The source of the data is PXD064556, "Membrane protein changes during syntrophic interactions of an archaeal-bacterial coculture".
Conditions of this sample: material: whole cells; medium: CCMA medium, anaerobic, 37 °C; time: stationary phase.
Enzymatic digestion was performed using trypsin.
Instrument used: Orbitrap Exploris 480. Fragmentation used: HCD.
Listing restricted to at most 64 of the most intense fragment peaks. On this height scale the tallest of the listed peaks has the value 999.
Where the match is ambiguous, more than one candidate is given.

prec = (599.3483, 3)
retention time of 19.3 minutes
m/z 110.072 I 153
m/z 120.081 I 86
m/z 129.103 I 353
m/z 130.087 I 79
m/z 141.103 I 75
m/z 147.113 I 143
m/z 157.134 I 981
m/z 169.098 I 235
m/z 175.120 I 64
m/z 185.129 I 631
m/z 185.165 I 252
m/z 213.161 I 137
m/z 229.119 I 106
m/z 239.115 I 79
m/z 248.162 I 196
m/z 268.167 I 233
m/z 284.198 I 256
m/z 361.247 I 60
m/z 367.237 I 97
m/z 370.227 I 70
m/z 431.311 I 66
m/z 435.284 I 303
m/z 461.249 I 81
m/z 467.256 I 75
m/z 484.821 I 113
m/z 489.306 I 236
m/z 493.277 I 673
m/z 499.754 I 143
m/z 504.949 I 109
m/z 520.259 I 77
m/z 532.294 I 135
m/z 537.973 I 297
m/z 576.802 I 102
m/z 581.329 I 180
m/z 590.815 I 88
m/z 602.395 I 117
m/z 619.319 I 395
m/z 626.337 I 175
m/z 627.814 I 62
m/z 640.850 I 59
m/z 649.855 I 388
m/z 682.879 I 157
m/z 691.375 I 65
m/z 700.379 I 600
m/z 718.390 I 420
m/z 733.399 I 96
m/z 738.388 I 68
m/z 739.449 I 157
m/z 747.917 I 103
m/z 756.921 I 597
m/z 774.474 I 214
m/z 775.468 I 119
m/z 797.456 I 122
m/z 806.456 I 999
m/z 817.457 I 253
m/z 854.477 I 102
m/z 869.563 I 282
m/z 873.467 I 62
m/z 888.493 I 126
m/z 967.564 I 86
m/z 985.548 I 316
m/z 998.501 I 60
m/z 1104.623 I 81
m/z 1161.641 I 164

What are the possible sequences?
AIVLTHGHLDHIGAITK - 0.99

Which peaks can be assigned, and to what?
110.072 imm H, 129.103 y1-H2O, 130.087 y1-NH3, 147.113 y1, 157.134 a2, 185.129 b2, 185.165 internal IV-CO, 213.161 internal IV, 229.119 internal LD, 239.115 internal TH, 248.162 y2, 284.198 b3, 361.247 y3, 370.227 y7++, 489.306 y5, 504.949 y14+++, 537.973 y15+++, 581.329 y11++, 602.395 y6, 640.850 y12-H2O++, 649.855 y12++, 682.879 b13++, 691.375 y13-H2O++, 700.379 y13++, 718.390 b14++, 739.449 y7, 747.917 y14-H2O++, 756.921 y14++, 797.456 y15-H2O++, 806.456 y15++, 854.477 y8, 967.564 y9, 1104.623 y10, 1161.641 y11